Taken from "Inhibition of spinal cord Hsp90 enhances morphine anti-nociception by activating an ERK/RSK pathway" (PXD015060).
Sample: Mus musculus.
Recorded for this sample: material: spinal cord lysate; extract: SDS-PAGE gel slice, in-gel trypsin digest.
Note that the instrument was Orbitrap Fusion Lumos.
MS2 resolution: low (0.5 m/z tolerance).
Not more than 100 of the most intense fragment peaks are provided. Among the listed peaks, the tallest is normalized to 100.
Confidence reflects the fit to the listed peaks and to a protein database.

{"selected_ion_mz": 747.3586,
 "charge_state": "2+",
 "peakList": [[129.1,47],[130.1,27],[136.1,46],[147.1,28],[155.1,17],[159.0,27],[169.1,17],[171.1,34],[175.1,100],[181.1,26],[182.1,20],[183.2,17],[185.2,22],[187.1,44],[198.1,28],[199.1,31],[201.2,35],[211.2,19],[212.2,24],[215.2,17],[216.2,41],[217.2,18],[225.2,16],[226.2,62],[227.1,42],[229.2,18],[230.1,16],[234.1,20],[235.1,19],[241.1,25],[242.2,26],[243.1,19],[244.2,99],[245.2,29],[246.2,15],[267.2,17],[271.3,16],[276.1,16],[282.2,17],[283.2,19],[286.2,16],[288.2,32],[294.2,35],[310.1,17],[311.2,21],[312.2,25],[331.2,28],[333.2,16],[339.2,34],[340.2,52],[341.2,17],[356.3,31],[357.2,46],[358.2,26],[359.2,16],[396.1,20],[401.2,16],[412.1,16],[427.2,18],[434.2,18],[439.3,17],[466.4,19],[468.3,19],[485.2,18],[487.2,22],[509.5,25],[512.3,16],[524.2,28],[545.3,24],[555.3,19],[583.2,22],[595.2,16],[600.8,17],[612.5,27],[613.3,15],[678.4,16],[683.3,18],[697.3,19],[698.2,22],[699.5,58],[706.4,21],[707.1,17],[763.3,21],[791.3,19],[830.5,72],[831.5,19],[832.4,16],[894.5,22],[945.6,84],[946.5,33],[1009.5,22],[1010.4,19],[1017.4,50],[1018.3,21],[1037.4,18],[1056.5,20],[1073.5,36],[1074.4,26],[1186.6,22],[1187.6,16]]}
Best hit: QDLQDMSQM(+15.99)ILR [toss-up, 60%] / QDLQDM(+15.99)SQMILR [toss-up, 40%]
The site of the modification is ambiguous.
Measured neutral mass: 1492.703 Da
Peak identities, taking the likeliest candidate: y1 = 175.1 | a2 = 216.2 | b2-18 = 226.2 | b2 = 244.2 | y2 = 288.2 | b3-18 = 339.2 | b3-17 = 340.2 | b3 = 357.2 | b4-17 = 468.3 | b4 = 485.2 | b5-17 = 583.2 | y11(2+) = 683.3 | y6 = 763.3 | y7 = 894.5 | y8 = 1009.5